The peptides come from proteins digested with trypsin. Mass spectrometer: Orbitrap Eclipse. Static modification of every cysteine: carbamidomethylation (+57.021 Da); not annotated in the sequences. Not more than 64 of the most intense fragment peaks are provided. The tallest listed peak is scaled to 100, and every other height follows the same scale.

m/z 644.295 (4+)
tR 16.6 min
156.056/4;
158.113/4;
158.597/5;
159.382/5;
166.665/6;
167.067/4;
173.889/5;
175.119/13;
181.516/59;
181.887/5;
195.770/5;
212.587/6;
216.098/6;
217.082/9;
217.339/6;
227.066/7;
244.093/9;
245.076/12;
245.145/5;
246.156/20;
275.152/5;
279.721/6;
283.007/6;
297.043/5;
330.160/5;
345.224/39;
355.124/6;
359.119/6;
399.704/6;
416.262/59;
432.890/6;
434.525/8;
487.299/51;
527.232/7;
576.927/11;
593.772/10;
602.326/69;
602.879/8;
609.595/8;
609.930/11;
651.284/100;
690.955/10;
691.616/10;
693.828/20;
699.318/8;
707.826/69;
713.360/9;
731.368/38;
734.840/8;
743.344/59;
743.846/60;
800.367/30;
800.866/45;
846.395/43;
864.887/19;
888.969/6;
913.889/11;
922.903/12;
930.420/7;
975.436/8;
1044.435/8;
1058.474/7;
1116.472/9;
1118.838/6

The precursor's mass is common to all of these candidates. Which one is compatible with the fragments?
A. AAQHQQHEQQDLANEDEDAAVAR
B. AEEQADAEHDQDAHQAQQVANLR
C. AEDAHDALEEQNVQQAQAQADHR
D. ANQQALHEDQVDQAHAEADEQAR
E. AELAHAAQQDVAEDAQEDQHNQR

A. Matches among the b and y ions: 20 for A, 1 for B, 1 for C, 2 for D and 1 for E.

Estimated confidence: confident, 99%
Peak assignments:
- b11^2, 651.284
- y6, 602.326
- b12^2, 707.826
- b13^2+i, 743.846
- y4, 416.262
- b13^2, 743.344
- y5, 487.299
- b14^2+i, 800.866
- y8, 846.395
- y3, 345.224
- y7, 731.368
- b14^2, 800.367
- y2, 246.156
- b15^2, 864.887
- y1, 175.119
- int. ED, 245.076
- b16-NH3^2, 913.889
- b15^3, 576.927
- b10^2, 593.772
- int. QD, 244.093
- int. ED-CO, 217.082
- y7-H2O, 713.360
- y9, 975.436
- b18^2, 1044.435
- b11^3, 434.525
- b12-NH3^2, 699.318
- b8, 930.420
- int. ED-H2O, 227.066
- b9, 1058.474
- int. NED, 359.119
- int. QD-CO, 216.098